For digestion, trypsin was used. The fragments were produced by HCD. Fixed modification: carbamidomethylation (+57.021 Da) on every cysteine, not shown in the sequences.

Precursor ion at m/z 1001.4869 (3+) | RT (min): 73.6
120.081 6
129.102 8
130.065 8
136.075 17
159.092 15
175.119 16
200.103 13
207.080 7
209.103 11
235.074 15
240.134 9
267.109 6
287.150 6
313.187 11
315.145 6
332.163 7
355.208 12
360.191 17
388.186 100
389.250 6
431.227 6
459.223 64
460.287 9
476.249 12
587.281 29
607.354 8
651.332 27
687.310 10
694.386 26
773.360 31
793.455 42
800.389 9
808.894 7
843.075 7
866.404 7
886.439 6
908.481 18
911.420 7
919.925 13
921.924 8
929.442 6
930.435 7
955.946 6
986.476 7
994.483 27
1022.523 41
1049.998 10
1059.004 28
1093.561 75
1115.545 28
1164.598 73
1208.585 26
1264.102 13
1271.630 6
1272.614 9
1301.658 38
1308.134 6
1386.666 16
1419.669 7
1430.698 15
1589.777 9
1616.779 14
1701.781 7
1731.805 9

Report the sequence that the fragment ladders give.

The precursor, m/z 1001.4869 with charge state 3+, has neutral mass 3001.439 Da.

Take water plus a proton (19.018) as the start and read the y series from the C-terminus:
y1 175.119: +156.101 = R
y3 389.250: +214.131 = a gap that may be L/I + T (this step gives no order)
y4 460.287: +71.037 = A
y5 607.354: +147.067 = F
y6 694.386: +87.032 = S
y7 793.455: +99.069 = V
y8 908.481: +115.026 = D
y9 1022.523: +114.042 = N
y10 1093.561: +71.038 = A
y11 1164.598: +71.037 = A
y12 1301.658: +137.060 = H
y13 1430.698: +129.040 = E
y14 1616.779: +186.081 = W
y15 1731.805: +115.026 = D
Delta mass, final y ion to intact peptide (MH+): 1270.64 = a stretch that the mass alone does not identify

For the b series, read from the N-terminus and start from a proton (1.007):
b(n) 388.186: +387.179 = a stretch that the mass alone does not identify
b(n) 459.223: +71.037 = A
b(n) 587.281: +128.058 = Q
b(n) 773.360: +186.079 = W
b(n) 886.439: +113.079 = L/I
b(n) 1271.630: +385.191 = a stretch that the mass alone does not identify
b(n) 1386.666: +115.036 = D
b(n) 1701.781: +315.115 = a gap that may be E + W (this step gives no order)

Result: <gap 387.179>AQWL<gap 385.191>DWEHAANDVSFA<gap 214.131>R, incomplete where a mass is shown. L = Leu or Ile.

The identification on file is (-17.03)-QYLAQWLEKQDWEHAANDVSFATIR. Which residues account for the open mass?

Gap 387.179 -> (-17.03)-QYL (387.179)
Gap 385.191 -> EKQ (385.196)
Gap 214.131 -> TI (214.132)
Total: 3001.436 Da calculated, 3001.439 Da from the precursor.

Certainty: 0.99
Fragment annotation: y1 175.119, y3 389.250, y4 460.287, y5 607.354, y6 694.386, y7 793.455, y8 908.481, y9 1022.523, y10 1093.561, y11 1164.598, y12 1301.658, y12++ 651.332, y13 1430.698, y14 1616.779, y14++ 808.894, y15 1731.805, y15++ 866.404, y16++ 930.435, y17++ 994.483, y18++ 1059.004, y19++ 1115.545, y20++ 1208.585, y21++ 1272.614, y22++ 1308.134, b3 388.186, b4 459.223, b5 587.281, b6 773.360, b7 886.439, b10 1271.630, b11 1386.666, b13 1701.781, b14++ 919.925, y16-NH3++ 921.924, y18-H2O++ 1049.998, y21-NH3++ 1264.102, b14-NH3++ 911.420, a3 360.191, a4 431.227, internal-AQ 200.103, internal-HA 209.103, internal-EH 267.109, internal-QW-CO 287.150, internal-LAQ 313.187, internal-QW 315.145, internal-YLAQ 476.249, immonium F 120.081, immonium Y 136.075, immonium W 159.092